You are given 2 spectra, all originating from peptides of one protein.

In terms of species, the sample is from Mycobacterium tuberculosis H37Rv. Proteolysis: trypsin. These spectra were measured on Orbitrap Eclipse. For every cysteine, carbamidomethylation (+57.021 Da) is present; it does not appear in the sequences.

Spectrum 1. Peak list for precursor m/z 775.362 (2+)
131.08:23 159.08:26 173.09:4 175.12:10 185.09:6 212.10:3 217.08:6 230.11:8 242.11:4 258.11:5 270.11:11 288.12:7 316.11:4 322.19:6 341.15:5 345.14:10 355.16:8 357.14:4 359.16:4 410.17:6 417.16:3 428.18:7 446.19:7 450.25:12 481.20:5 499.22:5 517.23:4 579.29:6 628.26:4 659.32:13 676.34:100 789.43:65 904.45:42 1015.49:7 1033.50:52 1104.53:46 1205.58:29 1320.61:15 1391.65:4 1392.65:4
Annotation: 676.34: y5; 789.43: y6; 1033.50: y8; 1104.53: y9; 904.45: y7; 1205.58: y10; 159.08: b2; 131.08: a2; 1320.61: y11; 659.32: y5-NH3; 450.25: y3; 270.11: int. ADT-H2O; 175.12: y1; 345.14: b4; 230.11: b3; 355.16: int. PEQ; 288.12: int. ADT; 446.19: b5; 1015.49: y8-H2O; 428.18: b5-H2O; 217.08: int. DT; 579.29: y4; 322.19: y2; 499.22: b6-H2O; 258.11: int. EQ; 359.16: int. AADT; 1392.65: y12+i; 1391.65: y12; 517.23: b6; 316.11: int. AED; 628.26: b7-H2O; 173.09: int. TA; 417.16: int. DTAE; 212.10: b3-H2O
Call: SAADTAEDLPEQFR
Match confidence: almost certain, 99%

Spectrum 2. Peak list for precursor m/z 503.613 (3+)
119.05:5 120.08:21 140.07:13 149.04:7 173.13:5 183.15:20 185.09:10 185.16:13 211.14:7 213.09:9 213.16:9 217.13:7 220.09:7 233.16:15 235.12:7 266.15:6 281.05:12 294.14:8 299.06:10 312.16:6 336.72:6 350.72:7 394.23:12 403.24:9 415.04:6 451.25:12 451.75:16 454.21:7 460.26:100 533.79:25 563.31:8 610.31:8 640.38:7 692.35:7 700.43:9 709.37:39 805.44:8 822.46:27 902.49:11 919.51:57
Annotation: 460.26: y8^2; 919.51: y8; 709.37: y6; 822.46: y7; 533.79: y9^2; 120.08: Imm-F; 183.15: int. PI-CO; 451.75: y8-NH3^2; 185.16: int. VL-CO; 451.25: y8-H2O^2; 902.49: y8-NH3; 213.09: b2-H2O; 700.43: int. PIVRPH; 213.16: int. VL; 610.31: y5; 235.12: int. PH; 211.14: int. PI; 692.35: y6-NH3; 220.09: y2; 454.21: y4; 312.16: b3-H2O
Call: ETVLFPIVRPHSN
Match confidence: almost certain, 99%

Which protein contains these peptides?
Lysine--tRNA ligase 1 (lysS1, P9WFU9).

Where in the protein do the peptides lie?
SAADTAEDLPEQFR (2-15), ETVLFPIVRPHSN (493-505).

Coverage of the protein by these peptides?
They cover 27 of 505 residues (5%).